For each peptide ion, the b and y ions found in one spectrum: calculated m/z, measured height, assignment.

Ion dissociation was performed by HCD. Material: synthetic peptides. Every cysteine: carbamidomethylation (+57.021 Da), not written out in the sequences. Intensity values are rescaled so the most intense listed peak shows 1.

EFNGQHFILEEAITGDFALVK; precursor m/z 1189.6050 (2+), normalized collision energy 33
moz: 147.113 | intensity: 0.562 | assignment: y1
moz: 246.181 | intensity: 0.617 | assignment: y2
moz: 277.118 | intensity: 0.083 | assignment: b2
moz: 359.265 | intensity: 0.465 | assignment: y3
moz: 391.161 | intensity: 0.213 | assignment: b3
moz: 430.302 | intensity: 0.351 | assignment: y4
moz: 448.183 | intensity: 0.059 | assignment: b4
moz: 576.241 | intensity: 0.122 | assignment: b5
moz: 577.371 | intensity: 0.570 | assignment: y5
moz: 608.293 | intensity: 0.120 | assignment: b10(2+)
moz: 672.815 | intensity: 0.366 | assignment: b11(2+)
moz: 692.398 | intensity: 0.090 | assignment: y6
moz: 708.333 | intensity: 0.497 | assignment: b12(2+)
moz: 713.300 | intensity: 0.729 | assignment: b6
moz: 749.419 | intensity: 0.267 | assignment: y7
moz: 764.875 | intensity: 0.062 | assignment: b13(2+)
moz: 815.399 | intensity: 0.078 | assignment: b14(2+)
moz: 850.467 | intensity: 0.386 | assignment: y8
moz: 860.369 | intensity: 1.000 | assignment: b7
moz: 901.423 | intensity: 0.062 | assignment: b16(2+)
moz: 901.988 | intensity: 0.039 | assignment: y16(2+)
moz: 963.551 | intensity: 0.170 | assignment: y9
moz: 973.453 | intensity: 0.838 | assignment: b8
moz: 1034.588 | intensity: 0.159 | assignment: y10
moz: 1086.537 | intensity: 0.570 | assignment: b9
moz: 1163.631 | intensity: 0.185 | assignment: y11
moz: 1215.579 | intensity: 0.378 | assignment: b10
moz: 1292.673 | intensity: 0.228 | assignment: y12
moz: 1344.622 | intensity: 0.380 | assignment: b11
moz: 1405.757 | intensity: 0.415 | assignment: y13
moz: 1415.659 | intensity: 0.720 | assignment: b12
moz: 1518.841 | intensity: 0.265 | assignment: y14
moz: 1528.743 | intensity: 0.309 | assignment: b13
moz: 1629.791 | intensity: 0.036 | assignment: b14
moz: 1665.910 | intensity: 0.161 | assignment: y15
moz: 1801.839 | intensity: 0.104 | assignment: b16
moz: 1948.908 | intensity: 0.026 | assignment: b17

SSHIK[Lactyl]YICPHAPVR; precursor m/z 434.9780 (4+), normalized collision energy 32
moz: 156.569 | intensity: 0.008 | assignment: b3(2+)
moz: 175.071 | intensity: 0.018 | assignment: b2
moz: 175.119 | intensity: 0.505 | assignment: y1
moz: 186.124 | intensity: 0.135 | assignment: y3(2+)
moz: 221.642 | intensity: 0.070 | assignment: y4(2+)
moz: 274.187 | intensity: 0.015 | assignment: y2
moz: 290.172 | intensity: 0.630 | assignment: y5(2+)
moz: 301.164 | intensity: 0.090 | assignment: b7(3+)
moz: 312.130 | intensity: 0.595 | assignment: b3
moz: 313.169 | intensity: 0.186 | assignment: b5(2+)
moz: 338.698 | intensity: 0.540 | assignment: y6(2+)
moz: 371.240 | intensity: 0.564 | assignment: y3
moz: 394.701 | intensity: 0.008 | assignment: b6(2+)
moz: 418.713 | intensity: 0.099 | assignment: y7(2+)
moz: 425.214 | intensity: 0.466 | assignment: b4
moz: 442.277 | intensity: 1.000 | assignment: y4
moz: 475.255 | intensity: 0.007 | assignment: y8(2+)
moz: 531.258 | intensity: 0.013 | assignment: b8(2+)
moz: 556.787 | intensity: 0.129 | assignment: y9(2+)
moz: 579.336 | intensity: 0.296 | assignment: y5
moz: 625.330 | intensity: 0.496 | assignment: b5
moz: 656.845 | intensity: 0.025 | assignment: y10(2+)
moz: 676.389 | intensity: 0.825 | assignment: y6
moz: 788.394 | intensity: 0.159 | assignment: b6
moz: 836.420 | intensity: 0.015 | assignment: y7
moz: 901.478 | intensity: 0.010 | assignment: b7

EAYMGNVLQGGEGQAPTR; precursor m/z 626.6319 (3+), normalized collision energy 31
moz: 175.119 | intensity: 0.469 | assignment: y1
moz: 187.113 | intensity: 0.122 | assignment: y3(2+)
moz: 201.087 | intensity: 0.250 | assignment: b2
moz: 222.632 | intensity: 0.007 | assignment: y4(2+)
moz: 276.167 | intensity: 0.086 | assignment: y2
moz: 315.172 | intensity: 0.064 | assignment: y6(2+)
moz: 364.150 | intensity: 0.111 | assignment: b3
moz: 373.219 | intensity: 0.403 | assignment: y3
moz: 379.693 | intensity: 0.006 | assignment: y7(2+)
moz: 436.715 | intensity: 0.007 | assignment: y9(2+)
moz: 444.257 | intensity: 0.380 | assignment: y4
moz: 495.191 | intensity: 0.058 | assignment: b4
moz: 500.744 | intensity: 0.038 | assignment: y10(2+)
moz: 572.315 | intensity: 0.235 | assignment: y5
moz: 629.337 | intensity: 0.354 | assignment: y6
moz: 666.255 | intensity: 0.116 | assignment: b6
moz: 758.379 | intensity: 0.198 | assignment: y7
moz: 765.324 | intensity: 0.223 | assignment: b7
moz: 815.401 | intensity: 0.241 | assignment: y8
moz: 872.422 | intensity: 1.000 | assignment: y9
moz: 878.408 | intensity: 0.022 | assignment: b8
moz: 1000.481 | intensity: 0.385 | assignment: y10
moz: 1113.565 | intensity: 0.031 | assignment: y11

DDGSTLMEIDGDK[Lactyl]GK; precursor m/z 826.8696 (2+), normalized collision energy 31
moz: 147.113 | intensity: 0.618 | assignment: y1
moz: 204.134 | intensity: 0.230 | assignment: y2
moz: 231.061 | intensity: 0.270 | assignment: b2
moz: 288.083 | intensity: 0.328 | assignment: b3
moz: 375.115 | intensity: 0.097 | assignment: b4
moz: 404.250 | intensity: 0.374 | assignment: y3
moz: 476.162 | intensity: 0.096 | assignment: b5
moz: 519.277 | intensity: 0.223 | assignment: y4
moz: 576.299 | intensity: 0.546 | assignment: y5
moz: 589.246 | intensity: 0.141 | assignment: b6
moz: 683.332 | intensity: 0.077 | assignment: y12(2+)
moz: 691.326 | intensity: 0.614 | assignment: y6
moz: 720.287 | intensity: 0.025 | assignment: b7
moz: 804.410 | intensity: 0.553 | assignment: y7
moz: 933.452 | intensity: 0.854 | assignment: y8
moz: 1064.493 | intensity: 1.000 | assignment: y9
moz: 1177.577 | intensity: 0.266 | assignment: y10
moz: 1278.625 | intensity: 0.189 | assignment: y11
moz: 1365.657 | intensity: 0.026 | assignment: y12
moz: 1422.678 | intensity: 0.003 | assignment: y13